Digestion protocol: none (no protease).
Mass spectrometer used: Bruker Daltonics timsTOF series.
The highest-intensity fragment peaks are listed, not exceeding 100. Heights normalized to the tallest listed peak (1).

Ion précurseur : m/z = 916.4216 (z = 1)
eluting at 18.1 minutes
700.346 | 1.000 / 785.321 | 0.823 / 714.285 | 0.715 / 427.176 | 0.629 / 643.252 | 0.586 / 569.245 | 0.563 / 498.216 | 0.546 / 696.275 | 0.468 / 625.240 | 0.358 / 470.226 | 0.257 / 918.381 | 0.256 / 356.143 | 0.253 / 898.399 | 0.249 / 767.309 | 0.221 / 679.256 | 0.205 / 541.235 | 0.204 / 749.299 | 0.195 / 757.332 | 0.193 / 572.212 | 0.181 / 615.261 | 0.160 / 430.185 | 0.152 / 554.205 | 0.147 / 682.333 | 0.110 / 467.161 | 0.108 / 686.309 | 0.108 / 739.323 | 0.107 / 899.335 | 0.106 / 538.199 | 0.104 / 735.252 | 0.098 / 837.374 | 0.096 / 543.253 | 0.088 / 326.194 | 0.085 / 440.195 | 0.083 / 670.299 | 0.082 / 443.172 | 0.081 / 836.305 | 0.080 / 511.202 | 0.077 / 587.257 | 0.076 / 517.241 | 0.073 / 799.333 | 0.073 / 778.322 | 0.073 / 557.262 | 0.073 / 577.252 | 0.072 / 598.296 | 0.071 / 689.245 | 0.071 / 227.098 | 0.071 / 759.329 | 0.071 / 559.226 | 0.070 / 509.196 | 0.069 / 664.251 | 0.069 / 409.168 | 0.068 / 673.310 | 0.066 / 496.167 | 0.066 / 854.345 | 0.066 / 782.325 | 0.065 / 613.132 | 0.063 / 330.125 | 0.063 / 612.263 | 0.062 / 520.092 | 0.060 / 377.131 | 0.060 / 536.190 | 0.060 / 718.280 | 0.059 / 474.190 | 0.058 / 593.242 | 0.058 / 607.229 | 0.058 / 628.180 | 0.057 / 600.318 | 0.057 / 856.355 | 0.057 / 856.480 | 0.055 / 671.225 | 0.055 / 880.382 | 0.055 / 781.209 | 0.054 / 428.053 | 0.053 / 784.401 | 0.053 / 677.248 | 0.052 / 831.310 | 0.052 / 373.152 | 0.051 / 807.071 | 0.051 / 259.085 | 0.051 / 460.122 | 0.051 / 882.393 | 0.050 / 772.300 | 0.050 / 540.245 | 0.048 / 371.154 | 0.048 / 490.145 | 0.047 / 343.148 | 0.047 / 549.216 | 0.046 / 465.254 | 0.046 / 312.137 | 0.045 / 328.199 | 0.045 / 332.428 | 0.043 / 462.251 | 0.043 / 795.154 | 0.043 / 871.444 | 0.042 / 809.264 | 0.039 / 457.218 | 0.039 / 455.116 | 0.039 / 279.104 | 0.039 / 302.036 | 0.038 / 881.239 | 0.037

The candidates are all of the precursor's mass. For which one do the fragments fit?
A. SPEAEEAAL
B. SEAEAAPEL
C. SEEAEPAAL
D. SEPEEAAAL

D, peptide SEPEEAAAL.

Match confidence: very high
Identified fragments:
  700.346 y7
  443.172 b4
  572.212 b5 +E
  643.252 b6 +A
  714.285 b7 +A
  785.321 b8 +A
  682.333 y7-18
  554.205 b5-18
  625.240 b6-18
  696.275 b7-18
  767.309 b8-18
  615.261 a6
  757.332 a8
  898.399 p-18
  330.125 int. EEA
  356.143 int. EPE
  427.176 int. PEEA
  498.216 int. PEEAA
  569.245 int. PEEAAA